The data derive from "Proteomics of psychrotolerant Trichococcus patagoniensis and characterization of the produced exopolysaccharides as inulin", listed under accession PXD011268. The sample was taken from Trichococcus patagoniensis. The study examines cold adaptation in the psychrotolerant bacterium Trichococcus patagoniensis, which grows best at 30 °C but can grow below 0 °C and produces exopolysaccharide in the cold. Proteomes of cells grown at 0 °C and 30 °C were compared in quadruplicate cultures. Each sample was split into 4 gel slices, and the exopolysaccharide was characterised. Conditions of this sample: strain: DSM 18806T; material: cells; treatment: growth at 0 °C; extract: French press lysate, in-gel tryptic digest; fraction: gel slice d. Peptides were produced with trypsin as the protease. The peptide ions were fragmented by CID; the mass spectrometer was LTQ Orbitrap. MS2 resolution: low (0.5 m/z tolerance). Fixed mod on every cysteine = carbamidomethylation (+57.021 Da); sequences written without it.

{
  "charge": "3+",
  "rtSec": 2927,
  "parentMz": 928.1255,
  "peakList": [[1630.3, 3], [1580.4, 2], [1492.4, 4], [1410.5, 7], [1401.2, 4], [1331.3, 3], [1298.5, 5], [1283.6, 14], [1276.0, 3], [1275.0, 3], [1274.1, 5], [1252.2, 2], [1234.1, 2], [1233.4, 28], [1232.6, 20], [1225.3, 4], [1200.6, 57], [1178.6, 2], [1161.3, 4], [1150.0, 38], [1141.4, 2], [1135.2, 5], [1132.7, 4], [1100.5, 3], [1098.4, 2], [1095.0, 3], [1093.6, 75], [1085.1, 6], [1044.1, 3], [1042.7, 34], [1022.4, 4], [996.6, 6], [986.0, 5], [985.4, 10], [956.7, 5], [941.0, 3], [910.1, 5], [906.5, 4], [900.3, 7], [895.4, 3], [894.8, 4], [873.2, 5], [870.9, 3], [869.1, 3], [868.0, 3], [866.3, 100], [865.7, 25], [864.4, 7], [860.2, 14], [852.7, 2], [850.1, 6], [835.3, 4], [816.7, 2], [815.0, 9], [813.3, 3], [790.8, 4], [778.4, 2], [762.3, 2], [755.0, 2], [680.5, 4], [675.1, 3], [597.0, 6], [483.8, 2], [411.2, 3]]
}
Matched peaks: 985.4 y19(2+), 1042.7 y20(2+) +D, 1093.6 y21(2+) +T, 1150.0 y22(2+) +I, 1200.6 y23(2+) +T, 866.3 y25(3+) +PV, 813.3 b8, 860.2 y25-18(3+)
Top candidate: GEPVTITDGAFNGLSGFVEEVDSEKGK - fairly high, 90%
Modifications: none; Theoretical neutral mass: 2781.3345 Da; Precursor error: +7.2 ppm; Backbone bonds with an ion: 6 of 26; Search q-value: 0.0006; Source protein: Transcription termination/antitermination protein NusG (nusG, A0A2T5IJC4); Residues: 132-158; Species: Trichococcus patagoniensis; Order taken from the database: G1-E2, P3-V4, G9-K27